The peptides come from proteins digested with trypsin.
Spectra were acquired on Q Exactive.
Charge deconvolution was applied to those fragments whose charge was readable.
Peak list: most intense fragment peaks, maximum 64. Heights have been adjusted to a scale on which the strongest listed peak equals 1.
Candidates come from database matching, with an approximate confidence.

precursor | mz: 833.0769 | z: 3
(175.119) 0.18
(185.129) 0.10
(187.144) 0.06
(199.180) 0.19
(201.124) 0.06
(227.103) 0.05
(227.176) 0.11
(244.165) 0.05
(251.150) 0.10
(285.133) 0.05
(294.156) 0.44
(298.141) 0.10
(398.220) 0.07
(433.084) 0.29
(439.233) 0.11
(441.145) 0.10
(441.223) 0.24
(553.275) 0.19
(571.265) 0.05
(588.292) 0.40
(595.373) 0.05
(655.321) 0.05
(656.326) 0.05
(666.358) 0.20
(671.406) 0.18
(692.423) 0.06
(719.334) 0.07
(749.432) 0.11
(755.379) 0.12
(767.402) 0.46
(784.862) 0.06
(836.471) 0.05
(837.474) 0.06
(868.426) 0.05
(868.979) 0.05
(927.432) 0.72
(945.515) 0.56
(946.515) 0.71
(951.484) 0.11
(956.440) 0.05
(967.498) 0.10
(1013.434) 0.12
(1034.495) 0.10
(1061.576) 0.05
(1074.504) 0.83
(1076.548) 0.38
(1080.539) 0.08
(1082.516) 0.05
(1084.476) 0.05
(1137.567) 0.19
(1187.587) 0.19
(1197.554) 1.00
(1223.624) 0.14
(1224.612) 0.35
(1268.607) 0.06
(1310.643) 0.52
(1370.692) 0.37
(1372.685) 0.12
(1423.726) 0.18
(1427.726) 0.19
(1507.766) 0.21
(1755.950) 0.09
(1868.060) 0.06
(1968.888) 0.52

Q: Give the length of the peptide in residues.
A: 21 residues long.

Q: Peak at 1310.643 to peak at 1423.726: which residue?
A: Observed 113.083, residue mass 113.084, matched to leucine or isoleucine (L/I).

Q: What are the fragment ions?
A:
y1 +R	175.119
y3 +TY	439.233
y4 +N	553.275
y5 +L	666.358
y6 +T	767.402
y7 +C(cam)	927.432
y8 +F	1074.504
y9 +L	1187.587
b2 +IA	185.129
b6	655.321
b8 +VN	868.426
b9 +V	967.498
b10 +D	1082.516
b11 +D	1197.554
b12 +I	1310.643
b13 +L	1423.726
b19 2+	1080.539

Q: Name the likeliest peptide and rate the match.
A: IADAFHVNVDDILFC(cam)TLNTYR
Reliability: 0.99

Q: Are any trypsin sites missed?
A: It has none.

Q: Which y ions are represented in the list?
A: y1, y3, y4, y5, y6, y7, y8 and y9.

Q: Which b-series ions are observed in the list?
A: b2, b6, b8, b9, b10, b11, b12, b13 and b19.